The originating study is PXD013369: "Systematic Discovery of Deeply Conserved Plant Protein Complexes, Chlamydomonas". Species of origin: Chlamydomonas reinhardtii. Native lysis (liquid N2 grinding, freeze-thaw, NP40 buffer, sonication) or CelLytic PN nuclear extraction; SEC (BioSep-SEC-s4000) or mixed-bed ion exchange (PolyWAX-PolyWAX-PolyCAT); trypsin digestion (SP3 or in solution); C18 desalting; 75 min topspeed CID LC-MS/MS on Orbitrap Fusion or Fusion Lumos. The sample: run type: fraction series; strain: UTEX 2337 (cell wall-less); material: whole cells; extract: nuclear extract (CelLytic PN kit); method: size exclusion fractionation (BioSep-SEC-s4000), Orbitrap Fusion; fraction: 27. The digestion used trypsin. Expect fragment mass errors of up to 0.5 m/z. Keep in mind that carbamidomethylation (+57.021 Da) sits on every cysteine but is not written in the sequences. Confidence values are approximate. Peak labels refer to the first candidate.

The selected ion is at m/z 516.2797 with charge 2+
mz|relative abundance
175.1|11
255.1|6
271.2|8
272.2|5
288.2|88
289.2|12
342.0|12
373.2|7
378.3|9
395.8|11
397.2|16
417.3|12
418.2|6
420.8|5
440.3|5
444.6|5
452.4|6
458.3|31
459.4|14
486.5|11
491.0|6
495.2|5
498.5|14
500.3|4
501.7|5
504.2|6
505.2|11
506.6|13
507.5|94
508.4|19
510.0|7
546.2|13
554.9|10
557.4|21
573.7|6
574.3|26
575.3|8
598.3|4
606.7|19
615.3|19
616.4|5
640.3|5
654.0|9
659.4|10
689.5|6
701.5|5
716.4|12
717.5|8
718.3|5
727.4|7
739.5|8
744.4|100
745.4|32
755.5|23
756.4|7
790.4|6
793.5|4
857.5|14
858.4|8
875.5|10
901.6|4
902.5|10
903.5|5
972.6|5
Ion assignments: 175.1: y1 +R; 288.2: y2 +L; 417.3: y3 +E; 546.2: y4 +E; 659.4: y5 +L; 875.5: y7 +SE; 373.2: b3 +RSE; 615.3: b5 +LE; 744.4: b6 +E; 857.5: b7 +L; 271.2: y2-NH3; 598.3: b5-NH3; 727.4: b6-NH3; 458.3: a4; 716.4: a6; 507.5: parent-H2O^2; 616.4: b5 isotope; 745.4: b6 isotope
Sequences that fit:
* RSELEELR 99%
PTMs: none | Precursor mass error: +4.0 ppm | Matched intensity: 53% | Backbone bonds with an ion: 6 of 7 | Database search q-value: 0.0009